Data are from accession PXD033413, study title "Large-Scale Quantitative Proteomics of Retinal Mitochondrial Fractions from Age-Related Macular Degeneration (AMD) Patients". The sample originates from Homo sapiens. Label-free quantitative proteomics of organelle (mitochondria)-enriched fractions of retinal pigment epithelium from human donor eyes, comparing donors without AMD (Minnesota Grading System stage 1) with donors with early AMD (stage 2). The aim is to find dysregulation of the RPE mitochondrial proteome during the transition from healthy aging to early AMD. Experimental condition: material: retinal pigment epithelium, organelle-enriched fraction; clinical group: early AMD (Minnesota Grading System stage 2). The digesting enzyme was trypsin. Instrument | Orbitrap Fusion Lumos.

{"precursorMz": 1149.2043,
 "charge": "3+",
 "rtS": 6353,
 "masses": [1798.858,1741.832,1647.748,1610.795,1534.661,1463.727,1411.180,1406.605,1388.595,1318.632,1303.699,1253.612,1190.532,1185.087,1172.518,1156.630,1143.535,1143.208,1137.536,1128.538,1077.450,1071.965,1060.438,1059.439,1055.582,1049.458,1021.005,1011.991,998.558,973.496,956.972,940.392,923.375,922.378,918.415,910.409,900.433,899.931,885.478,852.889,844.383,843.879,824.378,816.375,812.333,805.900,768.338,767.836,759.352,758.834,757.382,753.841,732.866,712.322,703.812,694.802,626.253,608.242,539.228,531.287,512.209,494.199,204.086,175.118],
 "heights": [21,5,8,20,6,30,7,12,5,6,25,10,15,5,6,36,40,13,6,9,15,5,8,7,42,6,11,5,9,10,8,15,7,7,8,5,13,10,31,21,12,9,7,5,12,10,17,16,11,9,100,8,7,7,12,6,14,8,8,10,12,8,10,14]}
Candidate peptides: {"EGSTHNWQHITDQIGMFC(cam)FTGLKPEQVER": 0.99}
Formula: C150H225N43O47S2; Precursor mass error: -2.0 ppm; Intensity explained: 88%; Bond coverage: 20 of 28; Source protein: Aspartate aminotransferase, mitochondrial (GOT2, P00505); Protein positions: 365-393; Residues the ladder does not order: E1-H5, T11-D12, P24-E25, Q26-E28
Peaks accounted for: {"y1": 175.118, "b5-H2O": 494.199, "b5": 512.209, "y4": 531.287, "b9++": 539.228, "b6-H2O": 608.242, "b6": 626.253, "b12-H2O++": 694.802, "b12++": 703.812, "y6": 757.382, "b13-H2O++": 758.834, "b13++": 767.836, "b13++ 13C": 768.338, "y13++": 805.900, "b7": 812.333, "b14++": 824.378, "b15-H2O++": 843.879, "b15-NH3++": 844.383, "b15++": 852.889, "y7": 885.478, "y15++": 899.931, "y15++ 13C": 900.433, "b16++": 918.415, "b8-H2O": 922.378, "b8-H2O 13C": 923.375, "b8": 940.392, "y8": 998.558, "y17-NH3++": 1011.991, "a9": 1049.458, "y9": 1055.582, "b9-H2O": 1059.439, "b9-H2O 13C": 1060.438, "b18++": 1071.965, "b9": 1077.450, "y19++": 1128.538, "precursor-H2O+++": 1143.208, "precursor-NH3+++": 1143.535, "y10": 1156.630, "b10-H2O": 1172.518, "y20++": 1185.087, "b10": 1190.532, "y21++": 1253.612, "y11": 1303.699, "b12-H2O": 1388.595, "b12": 1406.605, "y12": 1463.727, "b13": 1534.661, "y13": 1610.795, "b14": 1647.748, "y14": 1741.832, "y15": 1798.858}